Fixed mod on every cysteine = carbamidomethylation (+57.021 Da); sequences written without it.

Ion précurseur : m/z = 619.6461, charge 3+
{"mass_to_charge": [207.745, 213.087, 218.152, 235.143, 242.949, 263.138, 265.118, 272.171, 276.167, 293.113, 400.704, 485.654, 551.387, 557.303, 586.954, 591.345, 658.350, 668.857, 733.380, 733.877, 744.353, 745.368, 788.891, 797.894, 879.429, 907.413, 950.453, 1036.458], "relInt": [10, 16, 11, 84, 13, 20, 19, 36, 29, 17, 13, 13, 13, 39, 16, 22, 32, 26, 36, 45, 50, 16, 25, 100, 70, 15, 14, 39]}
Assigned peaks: 218.152 y(2) | 235.143 a(2) | 263.138 b(2) | 265.118 int(YE-CO) | 293.113 int(YE) | 668.857 y(11) 2+ | 733.380 y(12) 2+ | 733.877 y(12) 2+ iso1 | 788.891 y(13)-H2O 2+ | 797.894 y(13) 2+ | 879.429 y(14) 2+
Proposed peptides: {"VYEESIKDREGFWAK": "90%"}
PTMs: none | Error: +3.2 ppm | Backbone bonds with an ion: 5 of 14 | Taxon: Aquifex aeolicus
Apparently also in the isolation window: RLSEEEYEYTGVEPR/3 at m/z 619.63, with 272.171 y(2) | 557.303 y(5) | 658.350 y(6) | 744.353 b(6) | 907.413 b(7) | 1036.458 b(8)

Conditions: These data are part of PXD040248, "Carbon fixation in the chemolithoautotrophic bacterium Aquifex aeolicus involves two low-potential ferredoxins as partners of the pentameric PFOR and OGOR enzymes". Derived from Aquifex aeolicus. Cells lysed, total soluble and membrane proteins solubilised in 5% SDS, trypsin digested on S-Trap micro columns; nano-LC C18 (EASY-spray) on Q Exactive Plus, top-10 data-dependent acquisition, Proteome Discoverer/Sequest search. Recorded for this sample: strain: VF5; material: cells; medium: SME mineral medium with H2/CO2 and thiosulfate; time: late exponential phase; extract: soluble fraction. The protease used was trypsin. Note that fragmentation was by HCD.